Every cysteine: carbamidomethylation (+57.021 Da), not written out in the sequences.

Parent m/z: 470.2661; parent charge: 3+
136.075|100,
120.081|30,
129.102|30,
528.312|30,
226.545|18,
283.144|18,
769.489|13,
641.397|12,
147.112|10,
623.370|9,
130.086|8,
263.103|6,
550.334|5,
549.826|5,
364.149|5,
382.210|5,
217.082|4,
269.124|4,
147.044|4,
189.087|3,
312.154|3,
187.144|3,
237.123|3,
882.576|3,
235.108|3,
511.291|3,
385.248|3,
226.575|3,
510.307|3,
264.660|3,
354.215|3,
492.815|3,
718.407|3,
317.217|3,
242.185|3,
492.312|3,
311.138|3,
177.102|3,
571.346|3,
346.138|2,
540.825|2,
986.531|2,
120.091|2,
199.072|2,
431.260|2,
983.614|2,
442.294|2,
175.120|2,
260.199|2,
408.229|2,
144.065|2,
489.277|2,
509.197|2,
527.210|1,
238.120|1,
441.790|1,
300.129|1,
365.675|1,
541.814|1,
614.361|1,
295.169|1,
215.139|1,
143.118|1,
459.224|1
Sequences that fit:
- YFDTLKIPNGIK, probability 0.99
Theoretical neutral mass: 1407.7762 Da; Matched intensity: 81%; Backbone bonds with an ion: 10 of 11; Measured neutral mass: 1407.776 Da
Annotation: {"147.112": "y1", "260.199": "y2", "317.217": "y3", "431.260": "y4", "528.312": "y5", "264.660": "y5++", "641.397": "y6", "769.489": "y7", "385.248": "y7++", "882.576": "y8", "441.790": "y8++", "983.614": "y9", "492.312": "y9++", "549.826": "y10++", "311.138": "b2", "527.210": "b4", "129.102": "y1-H2O", "130.086": "y1-NH3", "242.185": "y2-H2O", "511.291": "y5-NH3", "540.825": "y10-H2O++", "614.361": "y11-H2O++", "509.197": "b4-H2O", "283.144": "a2", "187.144": "int. TL-CO", "189.087": "int. DT-CO", "199.072": "int. DT-H2O", "215.139": "int. TL", "217.082": "int. DT", "235.108": "int. FD-CO", "263.103": "int. FD", "269.124": "int. PNG", "346.138": "int. FDT-H2O", "364.149": "int. FDT", "382.210": "int. IPNG", "120.081": "imm(F)", "136.075": "imm(Y)", "492.815": "y9++ 13C"}

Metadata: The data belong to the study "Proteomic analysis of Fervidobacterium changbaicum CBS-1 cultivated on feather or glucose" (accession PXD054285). Source organism: Fervidobacterium changbaicum. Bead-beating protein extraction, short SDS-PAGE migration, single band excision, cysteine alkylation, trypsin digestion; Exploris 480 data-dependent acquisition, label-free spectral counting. Sample details: strain: CBS-1; genome: CP026721. The sample was digested using trypsin. These spectra were measured on Orbitrap Exploris 480.